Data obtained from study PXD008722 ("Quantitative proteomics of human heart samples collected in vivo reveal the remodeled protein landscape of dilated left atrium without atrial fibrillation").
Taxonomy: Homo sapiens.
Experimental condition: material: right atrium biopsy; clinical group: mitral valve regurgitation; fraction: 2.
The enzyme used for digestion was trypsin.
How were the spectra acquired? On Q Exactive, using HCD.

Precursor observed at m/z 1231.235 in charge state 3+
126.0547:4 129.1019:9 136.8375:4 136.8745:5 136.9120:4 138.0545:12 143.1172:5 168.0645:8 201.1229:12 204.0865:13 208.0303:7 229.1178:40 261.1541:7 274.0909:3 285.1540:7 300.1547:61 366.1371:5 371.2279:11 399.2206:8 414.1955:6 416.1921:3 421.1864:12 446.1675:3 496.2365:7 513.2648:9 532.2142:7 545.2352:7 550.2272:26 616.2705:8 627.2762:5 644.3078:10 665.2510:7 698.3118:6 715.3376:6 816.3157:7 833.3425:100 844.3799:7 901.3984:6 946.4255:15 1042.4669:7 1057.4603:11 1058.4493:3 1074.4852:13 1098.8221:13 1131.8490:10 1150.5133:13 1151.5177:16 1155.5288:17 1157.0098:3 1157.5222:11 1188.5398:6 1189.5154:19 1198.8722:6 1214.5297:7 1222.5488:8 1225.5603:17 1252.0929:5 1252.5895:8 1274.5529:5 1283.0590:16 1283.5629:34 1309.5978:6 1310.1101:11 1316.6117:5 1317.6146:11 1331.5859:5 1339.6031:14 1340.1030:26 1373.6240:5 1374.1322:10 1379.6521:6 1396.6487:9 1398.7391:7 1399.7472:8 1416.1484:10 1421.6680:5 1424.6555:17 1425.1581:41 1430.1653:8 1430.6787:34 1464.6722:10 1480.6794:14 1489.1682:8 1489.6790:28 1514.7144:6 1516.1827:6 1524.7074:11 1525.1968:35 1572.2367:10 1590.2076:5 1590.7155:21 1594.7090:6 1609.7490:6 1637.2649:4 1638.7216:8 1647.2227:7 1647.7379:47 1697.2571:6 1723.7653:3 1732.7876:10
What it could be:
* VEAVNMAEGIIHDTETKMEEFKDQLPADEC[Carbamidomethyl]NK (99%)
PTMs: carbamidomethylation on C30
Calculated monoisotopic mass: 3690.6852 Da
Matched intensity: 69%
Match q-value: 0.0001
Precursor neutral mass: 3690.683 Da
Order not fixed by the main ion series: V1-E2, T14-E15, T16-E20, P26-A27, N31-K32
Fragment assignments: y1-H2O 129.10; a2 201.12; b2 229.12; y2 261.15; AVN internal 285.15; b3 300.15; a4 371.23; b4 399.22; EAVN internal 414.20; AVNM internal 416.19; y3 421.19; NMAE internal 446.17; b5-NH3 496.24; b5 513.26; y4-H2O 532.21; y4 550.23; b6-NH3 627.28; b6 644.31; y5 665.25; b7-NH3 698.31; b7 715.34; y7-NH3 816.32; y7 833.34; b8 844.38; b9 901.40; y8 946.43; y9-NH3 1057.46; y9 1074.49; y19^2 1157.01; y10 1189.52; y20^2 1214.53; prec-NH3^3 1225.56; b22^2 1252.09; b22^2 isotope 1252.59; y21-NH3^2 1274.55; y21^2 1283.06; y21^2 isotope 1283.56; b23^2 1309.60; b23^2 isotope 1310.11; y11 1317.61; y22^2 1339.60; y22^2 isotope 1340.10; b24^2 1373.62; b24^2 isotope 1374.13; b13 1379.65; y24-NH3^2 1416.15; b25-NH3^2 1421.67; y24^2 1424.66; y24^2 isotope 1425.16; b25^2 1430.17; y12 1464.67; y25-NH3^2 1480.68; y25^2 1489.17; y25^2 isotope 1489.68; y26-NH3^2 1516.18; y26^2 1524.71; y26^2 isotope 1525.20; y27^2 1590.21; b15 1609.75; y28-NH3^2 1638.72; y28^2 1647.22; y30-NH3^2 1723.77